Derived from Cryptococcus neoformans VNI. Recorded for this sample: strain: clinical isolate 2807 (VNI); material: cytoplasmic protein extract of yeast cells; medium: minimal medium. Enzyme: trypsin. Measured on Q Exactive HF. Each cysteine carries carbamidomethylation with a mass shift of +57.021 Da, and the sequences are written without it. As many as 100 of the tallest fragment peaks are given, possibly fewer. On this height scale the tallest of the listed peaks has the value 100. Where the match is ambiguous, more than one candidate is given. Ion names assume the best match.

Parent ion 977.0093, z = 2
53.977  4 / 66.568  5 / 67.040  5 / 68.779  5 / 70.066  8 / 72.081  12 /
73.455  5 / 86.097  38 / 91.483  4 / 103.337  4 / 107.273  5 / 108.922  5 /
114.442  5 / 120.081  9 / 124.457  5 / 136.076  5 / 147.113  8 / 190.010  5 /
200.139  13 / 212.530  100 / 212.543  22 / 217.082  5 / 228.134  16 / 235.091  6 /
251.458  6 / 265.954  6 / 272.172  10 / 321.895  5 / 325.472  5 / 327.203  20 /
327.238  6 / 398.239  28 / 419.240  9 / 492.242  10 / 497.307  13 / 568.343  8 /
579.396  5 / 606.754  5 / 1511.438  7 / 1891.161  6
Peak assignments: y1 at 147.11; y5 at 492.24; b2 at 228.13; b3 at 327.20; b4 at 398.24; b5 at 497.31; b6 at 568.34; a2 at 200.14; imm(V) at 72.08; imm(L/I) at 86.10; imm(F) at 120.08; imm(Y) at 136.08
Best hit: NIVAVAAGFIDGLGYGSNSK
Estimated confidence: good, 90%
PTMs: none | Formula: C87H137N23O28 | Calculated mass: 1952.0003 Da | Precursor mass error: +1.9 ppm | Share of listed intensity explained: 40% | Residues the ladder does not order: N1-I2, A7-Y15, G16-S19